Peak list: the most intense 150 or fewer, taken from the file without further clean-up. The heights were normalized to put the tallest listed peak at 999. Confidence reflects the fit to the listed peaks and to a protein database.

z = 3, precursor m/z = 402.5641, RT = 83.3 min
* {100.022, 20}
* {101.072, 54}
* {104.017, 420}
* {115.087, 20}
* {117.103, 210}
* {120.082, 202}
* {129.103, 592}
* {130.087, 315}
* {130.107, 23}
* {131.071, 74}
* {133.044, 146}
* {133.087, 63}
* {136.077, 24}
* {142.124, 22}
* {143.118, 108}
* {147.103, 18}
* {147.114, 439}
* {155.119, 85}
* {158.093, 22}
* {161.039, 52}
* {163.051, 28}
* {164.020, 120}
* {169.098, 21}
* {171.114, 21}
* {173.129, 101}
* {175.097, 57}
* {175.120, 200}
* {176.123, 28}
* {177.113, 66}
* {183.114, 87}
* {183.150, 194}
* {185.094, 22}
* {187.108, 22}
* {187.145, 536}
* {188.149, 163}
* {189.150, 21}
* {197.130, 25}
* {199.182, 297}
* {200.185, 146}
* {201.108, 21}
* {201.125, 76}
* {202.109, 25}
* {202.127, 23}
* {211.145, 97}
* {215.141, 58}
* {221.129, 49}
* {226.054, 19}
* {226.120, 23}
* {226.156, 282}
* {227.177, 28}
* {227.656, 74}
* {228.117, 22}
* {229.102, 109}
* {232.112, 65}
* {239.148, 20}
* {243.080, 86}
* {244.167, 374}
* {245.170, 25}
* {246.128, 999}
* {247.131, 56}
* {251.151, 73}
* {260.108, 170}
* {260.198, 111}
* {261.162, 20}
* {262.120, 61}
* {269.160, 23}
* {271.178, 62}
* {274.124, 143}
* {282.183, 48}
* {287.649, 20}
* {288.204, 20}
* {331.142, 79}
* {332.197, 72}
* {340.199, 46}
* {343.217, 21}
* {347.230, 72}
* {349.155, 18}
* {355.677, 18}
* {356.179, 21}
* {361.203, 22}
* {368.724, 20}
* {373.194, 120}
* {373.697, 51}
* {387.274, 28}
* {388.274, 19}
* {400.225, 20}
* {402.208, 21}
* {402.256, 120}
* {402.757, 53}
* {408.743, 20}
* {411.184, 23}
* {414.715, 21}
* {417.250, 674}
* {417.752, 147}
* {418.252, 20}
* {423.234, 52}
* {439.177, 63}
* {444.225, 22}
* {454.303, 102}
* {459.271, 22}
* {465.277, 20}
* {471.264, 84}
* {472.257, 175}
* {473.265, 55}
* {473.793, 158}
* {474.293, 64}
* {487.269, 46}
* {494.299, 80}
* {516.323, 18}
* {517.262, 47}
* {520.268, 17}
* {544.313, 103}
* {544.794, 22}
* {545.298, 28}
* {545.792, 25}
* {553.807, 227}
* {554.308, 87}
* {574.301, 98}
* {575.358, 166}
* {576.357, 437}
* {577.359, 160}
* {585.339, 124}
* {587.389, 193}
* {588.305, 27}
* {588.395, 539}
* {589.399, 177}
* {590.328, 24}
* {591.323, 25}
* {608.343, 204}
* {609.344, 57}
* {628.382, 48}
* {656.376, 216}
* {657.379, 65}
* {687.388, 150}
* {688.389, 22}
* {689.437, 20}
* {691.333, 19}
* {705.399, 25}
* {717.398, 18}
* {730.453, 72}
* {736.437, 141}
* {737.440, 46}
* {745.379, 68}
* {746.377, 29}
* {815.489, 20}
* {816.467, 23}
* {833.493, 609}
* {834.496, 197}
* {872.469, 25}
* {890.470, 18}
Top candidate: VC(cam)LPKNFSIK - firm
PTMs: carbamidomethylation on C2
Chemical formula: C55H92N14O14S
Monoisotopic mass: 1204.6638 Da
Organism: Homo sapiens
Precursor neutral mass: 1204.670 Da
Stretches of unproven order: none
Annotated peaks:
147.11: y1+
260.20: y2+
347.23: y3+
494.30: y4+
608.34: y5+
736.44: y6+
368.72: y6++
833.49: y7+
417.25: y7++
473.79: y8++
553.81: y9++
260.11: b2+
373.19: b3+
129.10: y1-H2O+
130.09: y1-NH3+
590.33: y5-H2O+
815.49: y7-H2O+
816.47: y7-NH3+
465.28: y8-NH3++
545.30: y9-NH3++
232.11: a2+
331.14: internal NFS-H2O
340.20: internal PKN
349.16: internal NFS
487.27: internal PKNF
574.30: internal PKNFS
687.39: internal PKNFSI
120.08: Imm-F
133.04: Imm-C(cam)
130.11: y1-H2O+ 13C
417.75: y7++ 13C
418.25: y7++ 13C2
474.29: y8++ 13C
554.31: y9++ 13C
609.34: y5+ 13C
688.39: internal PKNFSI 13C
737.44: y6+ 13C
834.50: y7+ 13C

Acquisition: Sampled organism(s): Homo sapiens. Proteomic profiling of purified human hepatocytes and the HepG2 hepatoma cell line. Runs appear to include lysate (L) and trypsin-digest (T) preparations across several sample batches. Sample conditions: method: Q Exactive, LC-MS/MS. Protein digestion was performed with trypsin. The fragments were produced by HCD.